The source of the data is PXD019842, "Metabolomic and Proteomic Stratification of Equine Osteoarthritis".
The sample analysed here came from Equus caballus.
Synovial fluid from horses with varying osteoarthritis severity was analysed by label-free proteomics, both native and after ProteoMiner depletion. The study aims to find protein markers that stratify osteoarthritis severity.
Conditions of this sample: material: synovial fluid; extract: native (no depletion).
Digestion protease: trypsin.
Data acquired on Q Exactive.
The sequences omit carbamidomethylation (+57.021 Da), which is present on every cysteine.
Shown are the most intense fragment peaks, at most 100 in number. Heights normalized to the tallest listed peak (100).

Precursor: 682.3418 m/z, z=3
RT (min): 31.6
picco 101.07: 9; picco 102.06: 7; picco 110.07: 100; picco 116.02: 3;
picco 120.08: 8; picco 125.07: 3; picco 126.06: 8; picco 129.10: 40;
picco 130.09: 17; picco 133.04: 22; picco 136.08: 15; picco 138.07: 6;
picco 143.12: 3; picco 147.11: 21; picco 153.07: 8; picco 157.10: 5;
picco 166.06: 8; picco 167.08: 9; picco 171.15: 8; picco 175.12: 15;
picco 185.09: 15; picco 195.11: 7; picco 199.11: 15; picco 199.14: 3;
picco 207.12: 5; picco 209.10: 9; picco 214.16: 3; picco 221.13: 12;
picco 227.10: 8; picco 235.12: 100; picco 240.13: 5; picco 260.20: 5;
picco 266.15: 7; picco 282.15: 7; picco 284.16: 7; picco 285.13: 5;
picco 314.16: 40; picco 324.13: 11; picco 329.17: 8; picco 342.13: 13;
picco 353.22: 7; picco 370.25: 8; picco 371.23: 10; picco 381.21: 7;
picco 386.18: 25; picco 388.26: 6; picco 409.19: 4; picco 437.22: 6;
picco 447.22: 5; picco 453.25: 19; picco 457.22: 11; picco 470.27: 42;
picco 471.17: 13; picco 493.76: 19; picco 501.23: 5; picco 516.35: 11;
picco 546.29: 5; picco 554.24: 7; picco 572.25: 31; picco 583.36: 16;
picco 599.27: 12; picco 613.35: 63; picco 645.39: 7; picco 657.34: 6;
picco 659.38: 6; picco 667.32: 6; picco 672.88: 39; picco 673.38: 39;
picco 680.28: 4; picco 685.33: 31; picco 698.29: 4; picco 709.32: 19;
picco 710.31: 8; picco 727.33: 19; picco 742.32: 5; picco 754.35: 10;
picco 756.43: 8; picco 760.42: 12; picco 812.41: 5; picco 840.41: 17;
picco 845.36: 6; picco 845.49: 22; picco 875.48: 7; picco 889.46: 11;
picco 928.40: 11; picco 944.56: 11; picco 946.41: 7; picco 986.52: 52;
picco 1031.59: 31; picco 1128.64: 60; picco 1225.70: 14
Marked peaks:
  101.07 imm(Q)
  102.06 imm(E)
  110.07 imm(H)
  120.08 imm(F)
  129.10 y1-H2O
  130.09 y1-NH3
  133.04 imm(C(cam))
  147.11 y1
  221.13 a2
  260.20 y2
  324.13 internal HAD
  342.13 internal PED
  370.25 y3-H2O
  371.23 y3-NH3
  386.18 b3
  388.26 y3
  437.22 internal HADI
  457.22 b4
  471.17 internal PEDE
  493.76 y8²⁺
  501.23 internal DEKQ
  516.35 y4
  554.24 b5-H2O
  572.25 b5
  599.27 internal PEDEK
  645.39 y5
  657.34 a6
  667.32 b6-H2O
  685.33 b6
  727.33 internal PEDEKQ
  760.42 y6
  845.36 b7
  889.46 y7
  928.40 b8-H2O
  946.41 b8
  986.52 y8
Putative peptide: TFHADICTLPEDEKQIK
ID confidence: 99%
Alternative assignments: nothing close
PTMs: only the fixed ones
Formula: C89H141N23O30S
Calculated mass: 2043.9935 Da
Error: +4.9 ppm
Source protein: Albumin (ALB, P35747)
Residues: 531-547
Species: Equus caballus
Order not fixed by the main ion series: T1-H3